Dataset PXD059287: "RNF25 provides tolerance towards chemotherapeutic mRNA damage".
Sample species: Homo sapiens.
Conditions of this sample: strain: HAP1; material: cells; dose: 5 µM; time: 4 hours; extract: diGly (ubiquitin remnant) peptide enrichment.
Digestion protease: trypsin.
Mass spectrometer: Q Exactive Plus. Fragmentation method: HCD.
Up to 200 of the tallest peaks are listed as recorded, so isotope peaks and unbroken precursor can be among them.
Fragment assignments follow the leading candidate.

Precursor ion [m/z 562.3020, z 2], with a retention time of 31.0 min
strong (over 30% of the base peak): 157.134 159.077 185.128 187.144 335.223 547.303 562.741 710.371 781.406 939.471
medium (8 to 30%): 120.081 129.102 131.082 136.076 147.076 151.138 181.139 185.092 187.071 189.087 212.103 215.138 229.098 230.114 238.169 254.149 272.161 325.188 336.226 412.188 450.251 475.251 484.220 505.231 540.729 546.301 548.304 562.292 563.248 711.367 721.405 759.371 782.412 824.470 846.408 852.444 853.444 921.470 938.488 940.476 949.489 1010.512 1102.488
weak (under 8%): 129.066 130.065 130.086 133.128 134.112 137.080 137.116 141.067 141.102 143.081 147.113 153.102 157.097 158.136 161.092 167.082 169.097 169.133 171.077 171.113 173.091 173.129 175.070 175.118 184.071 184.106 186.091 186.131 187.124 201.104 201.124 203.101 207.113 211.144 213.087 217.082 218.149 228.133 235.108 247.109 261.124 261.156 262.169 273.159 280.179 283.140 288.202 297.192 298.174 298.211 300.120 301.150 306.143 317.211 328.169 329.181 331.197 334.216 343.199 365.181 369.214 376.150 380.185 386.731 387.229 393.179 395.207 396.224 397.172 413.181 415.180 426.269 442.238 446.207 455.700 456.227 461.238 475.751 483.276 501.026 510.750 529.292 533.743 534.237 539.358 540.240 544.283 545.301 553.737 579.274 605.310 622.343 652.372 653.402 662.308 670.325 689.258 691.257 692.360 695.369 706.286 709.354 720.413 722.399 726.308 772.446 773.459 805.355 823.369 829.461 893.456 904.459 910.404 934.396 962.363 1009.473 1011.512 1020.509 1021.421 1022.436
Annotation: 131.082 -> int. AS-CO, 133.128 -> y1-H2O, 134.112 -> y1-NH3, 136.076 -> Y immonium, 137.080 -> Y immonium 13C, 141.067 -> int. AS-H2O, 143.081 -> int. AA, 151.138 -> y1, 157.097 -> int. PS-CO, 157.134 -> a2, 158.136 -> a2 13C, 159.077 -> int. AS, 167.082 -> int. PS-H2O, 185.092 -> int. PS, 185.128 -> b2, 186.131 -> b2 13C, 207.113 -> int. AY-CO, 212.103 -> int. ASA-H2O, 213.087 -> int. PD, 230.114 -> int. ASA, 235.108 -> int. AY, 238.169 -> y2, 254.149 -> b3-H2O, 261.124 -> int. YP, 272.161 -> b3, 300.120 -> int. DPS, 301.150 -> int. ASAA, 306.143 -> int. AAY, 317.211 -> y3-H2O, 325.188 -> b4-H2O, 335.223 -> y3, 336.226 -> y3 13C, 343.199 -> b4, 376.150 -> int. YPD, 393.179 -> int. SAAY, 396.224 -> b5-H2O, 397.172 -> int. PDPS, 450.251 -> y4, 461.238 -> y9-H2O++, 529.292 -> y5-H2O, 547.303 -> y5, 548.304 -> y5 13C, 692.360 -> y6-H2O, 710.371 -> y6, 781.406 -> y7, 782.412 -> y7 13C, 852.444 -> y8, 853.444 -> y8 13C, 921.470 -> y9-H2O, 939.471 -> y9, 940.476 -> y9 13C, 1010.512 -> y10, 1011.512 -> y10 13C
Candidate: LASAAYPDPSK(+4) [0.99]
Mods: a SILAC label on K11 | Calculated mass: 1122.5859 Da | Mass error: +3.2 ppm | Matched intensity: 52% | Backbone bonds with an ion: 10 of 10 | Species: Homo sapiens | Residues whose order the peaks leave open: none